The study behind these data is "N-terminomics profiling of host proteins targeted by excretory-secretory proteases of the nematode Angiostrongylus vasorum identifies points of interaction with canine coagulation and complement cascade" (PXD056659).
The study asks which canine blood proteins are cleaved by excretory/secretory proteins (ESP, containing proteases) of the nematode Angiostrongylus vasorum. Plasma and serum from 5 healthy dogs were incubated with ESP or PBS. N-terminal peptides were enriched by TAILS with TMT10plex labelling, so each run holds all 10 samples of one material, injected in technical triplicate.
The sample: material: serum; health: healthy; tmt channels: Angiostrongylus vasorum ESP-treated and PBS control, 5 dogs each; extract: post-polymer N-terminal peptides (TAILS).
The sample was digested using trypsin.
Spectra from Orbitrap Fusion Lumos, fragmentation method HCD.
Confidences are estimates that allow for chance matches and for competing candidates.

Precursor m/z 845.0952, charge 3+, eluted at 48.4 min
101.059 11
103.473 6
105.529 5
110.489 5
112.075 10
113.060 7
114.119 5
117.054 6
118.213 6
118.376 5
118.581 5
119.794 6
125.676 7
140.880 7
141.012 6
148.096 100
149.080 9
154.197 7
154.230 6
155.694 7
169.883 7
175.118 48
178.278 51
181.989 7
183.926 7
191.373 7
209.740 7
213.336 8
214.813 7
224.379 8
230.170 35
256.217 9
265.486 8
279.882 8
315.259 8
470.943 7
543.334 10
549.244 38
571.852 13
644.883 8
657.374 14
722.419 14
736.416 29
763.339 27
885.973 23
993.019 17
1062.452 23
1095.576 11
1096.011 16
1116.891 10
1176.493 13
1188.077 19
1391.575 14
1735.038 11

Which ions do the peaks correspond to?
175.118 -> y1 | 549.244 -> y4 | 763.339 -> y6 | 1062.452 -> y9 | 1176.493 -> y10 | 1391.575 -> y12 | 1096.011 -> y17^2 | 543.334 -> b3 | 657.374 -> b4 | 571.852 -> b6^2 | 736.416 -> b9^2 | 885.973 -> b12^2 | 993.019 -> b14^2 | 315.259 -> a1 | 230.170 -> tag ion

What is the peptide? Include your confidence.
[+229.1629]-LAENQK[+229.1629]SQNPSDVDC[+57.0215]VDR - 99%

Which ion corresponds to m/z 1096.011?
The peak at m/z 1096.011 is y17^2: the last 17 residues (AENQKSQNPSDVDCVDR), charge 2+.

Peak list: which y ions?
y1, y4, y6, y9, y10, y12 and y17.